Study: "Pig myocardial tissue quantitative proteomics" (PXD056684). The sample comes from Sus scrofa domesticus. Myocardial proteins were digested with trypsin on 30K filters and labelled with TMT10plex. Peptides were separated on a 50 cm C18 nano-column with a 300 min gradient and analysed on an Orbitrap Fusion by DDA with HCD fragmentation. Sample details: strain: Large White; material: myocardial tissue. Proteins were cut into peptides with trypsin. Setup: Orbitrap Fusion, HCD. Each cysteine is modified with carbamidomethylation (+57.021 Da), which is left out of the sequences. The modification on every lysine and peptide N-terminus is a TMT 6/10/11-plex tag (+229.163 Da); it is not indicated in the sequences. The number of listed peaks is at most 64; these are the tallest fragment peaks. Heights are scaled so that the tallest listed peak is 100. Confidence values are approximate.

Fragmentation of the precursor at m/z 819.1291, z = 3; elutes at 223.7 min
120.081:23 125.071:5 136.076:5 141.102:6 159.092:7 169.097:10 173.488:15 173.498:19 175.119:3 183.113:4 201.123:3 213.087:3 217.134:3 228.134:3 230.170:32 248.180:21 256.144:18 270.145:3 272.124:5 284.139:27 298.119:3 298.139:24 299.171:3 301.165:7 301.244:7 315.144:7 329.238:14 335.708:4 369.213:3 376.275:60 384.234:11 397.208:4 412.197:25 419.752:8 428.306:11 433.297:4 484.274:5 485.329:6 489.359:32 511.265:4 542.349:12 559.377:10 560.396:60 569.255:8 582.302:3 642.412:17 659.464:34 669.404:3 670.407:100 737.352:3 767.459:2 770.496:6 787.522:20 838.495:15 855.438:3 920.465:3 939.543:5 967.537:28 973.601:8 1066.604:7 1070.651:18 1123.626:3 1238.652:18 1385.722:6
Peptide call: VVGGQPAEVGDFPWQVAIK, probability 99%
Elemental formula: C109[13C]8H181N25[15N]2O30 | Precursor mass error: -0.9 ppm | Share of listed intensity explained: 82% | Cleavages seen: 18 of 18 | Order not fixed by the main ion series: none
Peak assignments:
b5	670.407
y1	376.275
y3	560.396
y4	659.464
tag ion	230.170
y2	489.359
b8	967.537
int(PW)	284.139
int(PWQ)	412.197
int(PAE)	298.139
imm(F)	120.081
y5	787.522
int(PW-CO)	256.144
b11	1238.652
y7	1070.651
a5	642.412
b7	838.495
b1	329.238
b4	542.349
b2	428.306
int(PA)	169.097
int(PAEVGD)	569.255
y6	973.601
imm(W)	159.092
b9	1066.604
int(WQ)	315.144
a1	301.244
b12	1385.722
y5-NH3	770.496
int(PA-CO)	141.102
b3	485.329
int(VGD)	272.124
a8	939.543
int(PAEV)	397.208
int(PWQV)	511.265
int(PWQVA)	582.302
int(QVA)	299.171
b10	1123.626
int(QV)	228.134
b6	767.459